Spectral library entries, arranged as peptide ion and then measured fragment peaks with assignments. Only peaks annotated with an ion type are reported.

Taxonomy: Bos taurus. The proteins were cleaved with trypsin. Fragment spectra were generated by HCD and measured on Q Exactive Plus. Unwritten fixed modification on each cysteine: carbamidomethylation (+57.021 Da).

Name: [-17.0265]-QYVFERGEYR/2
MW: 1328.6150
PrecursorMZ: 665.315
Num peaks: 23
120.081 49 imm. F
136.076 14 imm. Y
158.092 8 y(1)-17
175.119 43 y(1)
247.107 7 a(2)
247.143 4 int. VF
277.118 6 int. FE
321.155 7 y(2)-17
338.182 100 y(2)
340.677 30 y(5)^2
346.175 7 a(3)
374.170 14 b(3)
470.219 11 y(7)-17^2
524.247 13 y(4)
656.311 8 precursor-18^2
663.321 10 y(5)-17
792.363 15 y(6)-17
806.382 6 b(6)
939.433 23 y(7)-17
964.446 17 a(8)
992.447 54 b(8)
1127.514 6 a(9)
1155.510 13 b(9)
Probability correct: 0.98

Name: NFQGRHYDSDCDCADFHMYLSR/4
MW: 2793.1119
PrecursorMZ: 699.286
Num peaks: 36
120.081 59 imm. F
133.043 7 imm. C(cam)
136.076 30 imm. Y
157.109 10 y(1)-18
175.119 20 y(1)
234.124 79 a(2)
262.118 14 b(2)
262.151 15 y(2)
276.065 7 int. DC
285.135 19 int. FH
370.686 9 b(6)^2
375.234 17 y(3)
403.702 41 y(6)^2
477.237 44 y(7)^2
509.728 15 b(8)^2
538.299 52 y(4)
603.305 8 b(5)
610.758 10 b(10)^2
650.284 19 y(10)^2
669.338 100 y(5)
695.031 12 precursor-17^4
695.280 16 precursor-17^4 iso1
707.796 9 y(11)^2
740.367 14 b(6)
748.284 9 b(12)^2
748.789 10 b(12)^2 iso1
787.814 17 y(12)^2
802.322 16 y(19)^3
802.656 26 y(19)^3 iso1
806.403 28 y(6)
888.844 17 y(14)^2
912.828 9 b(15)-17^2
921.331 28 b(15)^2
953.468 14 y(7)
1068.491 14 y(8)
1139.530 9 y(9)
Probability correct: 0.99

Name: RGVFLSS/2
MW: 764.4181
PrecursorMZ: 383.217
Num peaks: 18
120.081 20 imm. F
175.071 26 y(2)-18
193.082 39 y(2)
197.104 1 b(2)-17
201.123 2 int. LS
285.204 7 a(3)
288.155 4 y(3)-18
313.198 20 b(3)
330.693 1 b(6)^2
374.212 6 precursor-18^2
432.271 32 a(4)
443.241 3 b(4)-17
460.266 100 b(4)
545.355 74 a(5)
573.351 59 b(5)
632.388 18 a(6)
642.375 8 b(6)-18
660.383 21 b(6)
Probability correct: 0.98